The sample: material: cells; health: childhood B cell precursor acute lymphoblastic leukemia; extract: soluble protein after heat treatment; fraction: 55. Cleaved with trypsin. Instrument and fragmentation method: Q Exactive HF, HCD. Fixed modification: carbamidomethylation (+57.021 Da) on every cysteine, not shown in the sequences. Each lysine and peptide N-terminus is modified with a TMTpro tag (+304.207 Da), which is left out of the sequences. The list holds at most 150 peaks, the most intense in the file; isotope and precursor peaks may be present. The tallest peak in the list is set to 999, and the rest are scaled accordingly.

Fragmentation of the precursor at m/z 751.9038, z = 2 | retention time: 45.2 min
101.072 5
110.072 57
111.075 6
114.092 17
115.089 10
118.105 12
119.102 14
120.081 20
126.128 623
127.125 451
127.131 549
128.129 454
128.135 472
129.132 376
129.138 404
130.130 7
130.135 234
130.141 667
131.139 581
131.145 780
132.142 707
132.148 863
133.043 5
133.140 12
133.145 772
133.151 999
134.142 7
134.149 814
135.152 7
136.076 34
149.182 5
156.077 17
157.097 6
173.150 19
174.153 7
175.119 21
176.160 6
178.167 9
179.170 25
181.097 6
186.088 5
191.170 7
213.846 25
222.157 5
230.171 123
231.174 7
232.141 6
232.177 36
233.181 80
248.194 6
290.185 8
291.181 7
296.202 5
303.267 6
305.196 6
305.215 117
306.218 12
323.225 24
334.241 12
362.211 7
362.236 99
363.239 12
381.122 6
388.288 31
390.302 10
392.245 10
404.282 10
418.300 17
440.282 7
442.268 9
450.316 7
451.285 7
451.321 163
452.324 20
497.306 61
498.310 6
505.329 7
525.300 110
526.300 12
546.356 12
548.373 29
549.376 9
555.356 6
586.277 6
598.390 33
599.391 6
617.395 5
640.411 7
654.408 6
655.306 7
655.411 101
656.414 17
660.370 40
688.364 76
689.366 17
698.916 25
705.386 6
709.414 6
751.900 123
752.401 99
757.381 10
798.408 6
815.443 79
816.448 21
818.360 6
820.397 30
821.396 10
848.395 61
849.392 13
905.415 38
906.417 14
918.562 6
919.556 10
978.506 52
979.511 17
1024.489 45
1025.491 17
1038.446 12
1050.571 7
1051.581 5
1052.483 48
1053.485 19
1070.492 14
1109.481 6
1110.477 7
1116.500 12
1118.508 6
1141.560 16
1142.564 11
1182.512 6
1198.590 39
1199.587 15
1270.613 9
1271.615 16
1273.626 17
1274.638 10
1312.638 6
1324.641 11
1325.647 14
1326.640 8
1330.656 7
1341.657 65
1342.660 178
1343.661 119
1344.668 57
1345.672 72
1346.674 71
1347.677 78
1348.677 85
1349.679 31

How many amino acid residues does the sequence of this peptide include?
7 residues.

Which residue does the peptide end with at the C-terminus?
Lysine (K).

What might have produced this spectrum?
GYYCGFK - 0.99

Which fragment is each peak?
* 120.081 = F immonium
* 126.128 = reporter ion
* 127.125 = reporter ion
* 127.131 = reporter ion
* 128.129 = reporter ion
* 128.135 = reporter ion
* 129.132 = reporter ion
* 129.138 = reporter ion
* 130.130 = reporter ion
* 130.135 = reporter ion
* 130.141 = reporter ion
* 131.139 = reporter ion
* 131.145 = reporter ion
* 132.142 = reporter ion
* 132.148 = reporter ion
* 133.043 = C(cam) immonium
* 133.140 = reporter ion
* 133.145 = reporter ion
* 133.151 = reporter ion
* 134.142 = reporter ion
* 134.149 = reporter ion
* 135.152 = reporter ion
* 136.076 = Y immonium
* 305.215 = intact tag
* 306.218 = intact tag isotope
* 334.241 = a1
* 362.236 = b1
* 363.239 = b1 isotope
* 381.122 = YCG internal
* 451.321 = y1
* 452.324 = y1 isotope
* 497.306 = a2
* 498.310 = a2 isotope
* 525.300 = b2
* 526.300 = b2 isotope
* 598.390 = y2
* 599.391 = y2 isotope
* 655.411 = y3
* 656.414 = y3 isotope
* 660.370 = a3
* 688.364 = b3
* 689.366 = b3 isotope
* 751.900 = precursor++
* 752.401 = precursor++ isotope
* 798.408 = y4-NH3
* 815.443 = y4
* 816.448 = y4 isotope
* 820.397 = a4
* 821.396 = a4 isotope
* 848.395 = b4
* 849.392 = b4 isotope
* 905.415 = b5
* 906.417 = b5 isotope
* 978.506 = y5
* 979.511 = y5 isotope
* 1024.489 = a6
* 1025.491 = a6 isotope
* 1052.483 = b6
* 1053.485 = b6 isotope
* 1141.560 = y6
* 1142.564 = y6 isotope

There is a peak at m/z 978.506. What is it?
m/z 978.506 represents y5, namely the last 5 residues (YCGFK), charge 1+.

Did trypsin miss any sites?
None were missed.